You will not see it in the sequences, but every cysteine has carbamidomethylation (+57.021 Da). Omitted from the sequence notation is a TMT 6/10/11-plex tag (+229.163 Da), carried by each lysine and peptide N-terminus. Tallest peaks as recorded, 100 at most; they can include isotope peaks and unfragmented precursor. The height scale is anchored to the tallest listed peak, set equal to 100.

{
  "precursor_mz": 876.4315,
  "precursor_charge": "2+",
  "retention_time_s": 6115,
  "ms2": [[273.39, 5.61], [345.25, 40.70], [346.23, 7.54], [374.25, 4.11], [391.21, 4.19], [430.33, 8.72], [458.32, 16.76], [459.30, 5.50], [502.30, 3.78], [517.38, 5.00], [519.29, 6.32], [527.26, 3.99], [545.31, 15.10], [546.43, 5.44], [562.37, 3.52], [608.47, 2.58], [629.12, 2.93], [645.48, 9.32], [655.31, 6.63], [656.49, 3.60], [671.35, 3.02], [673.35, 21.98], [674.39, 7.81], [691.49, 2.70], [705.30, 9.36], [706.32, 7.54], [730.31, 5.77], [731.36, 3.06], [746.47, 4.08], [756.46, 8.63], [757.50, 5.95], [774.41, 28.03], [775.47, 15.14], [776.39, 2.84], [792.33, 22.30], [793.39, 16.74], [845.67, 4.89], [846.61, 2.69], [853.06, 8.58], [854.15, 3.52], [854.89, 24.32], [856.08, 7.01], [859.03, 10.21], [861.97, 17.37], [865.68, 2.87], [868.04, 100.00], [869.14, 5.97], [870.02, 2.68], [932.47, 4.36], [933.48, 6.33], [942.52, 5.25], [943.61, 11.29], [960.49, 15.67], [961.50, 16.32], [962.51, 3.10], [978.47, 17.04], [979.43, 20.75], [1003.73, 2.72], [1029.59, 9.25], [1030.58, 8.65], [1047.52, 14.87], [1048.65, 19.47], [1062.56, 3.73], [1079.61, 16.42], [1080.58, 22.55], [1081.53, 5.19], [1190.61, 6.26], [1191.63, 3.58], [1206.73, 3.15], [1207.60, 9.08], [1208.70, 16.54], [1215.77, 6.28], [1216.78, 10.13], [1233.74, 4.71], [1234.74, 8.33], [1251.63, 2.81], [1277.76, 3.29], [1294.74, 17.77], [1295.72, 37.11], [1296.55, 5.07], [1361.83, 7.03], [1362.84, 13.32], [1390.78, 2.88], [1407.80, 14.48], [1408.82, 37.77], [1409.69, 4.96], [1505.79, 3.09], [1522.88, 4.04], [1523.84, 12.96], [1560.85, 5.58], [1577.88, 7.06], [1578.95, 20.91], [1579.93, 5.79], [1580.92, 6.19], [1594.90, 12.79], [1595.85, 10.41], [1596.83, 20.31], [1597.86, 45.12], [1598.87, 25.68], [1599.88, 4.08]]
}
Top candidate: DLSQTWSWQSER - 99%
Modifications: only the fixed ones
Molecular formula: C74[13C]4H115N20[15N]O25
Calculated monoisotopic mass: 1750.8478 Da
Precursor error: +0.4 ppm
Neutral mass: 1750.848 Da
Order taken from the database: S10-E11
Labelled peaks: b1+ 345.25, y3-NH3+ 374.25, y3+ 391.21, a2+ 430.33, b2+ 458.32, b2+ 13C 459.30, y4-NH3+ 502.30, a3+ 517.38, y4+ 519.29, b3-H2O+ 527.26, b3+ 545.31, b3+ 13C 546.43, a4+ 645.48, b4-H2O+ 655.31, b4+ 673.35, b4+ 13C 674.39, y5+ 705.30, a5+ 746.47, b5-H2O+ 756.46, b5+ 774.41, b5+ 13C 775.47, y6+ 792.33, b6-H2O+ 942.52, b6+ 960.49, y7-NH3+ 961.50, y7-NH3+ 13C 962.51, y7+ 978.47, b7-H2O+ 1029.59, b7+ 1047.52, y8-NH3+ 1062.56, y8+ 1079.61, y9-NH3+ 1190.61, y9-NH3+ 13C 1191.63, y9+ 1207.60, b8-H2O+ 1215.77, b8+ 1233.74, y10+ 1294.74, b9+ 1361.83, y11+ 1407.80, b11+ 1577.88

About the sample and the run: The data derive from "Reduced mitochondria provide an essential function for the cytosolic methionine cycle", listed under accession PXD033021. The sample is from Paratrimastix pyriformis. Conditions of this sample: material: cells; tmt channels: differential centrifugation subcellular fractions (LOPIT). The sample was digested using trypsin. Fragmentation: CID; instrument: Orbitrap Fusion. Expect fragment mass errors of up to 0.5 m/z.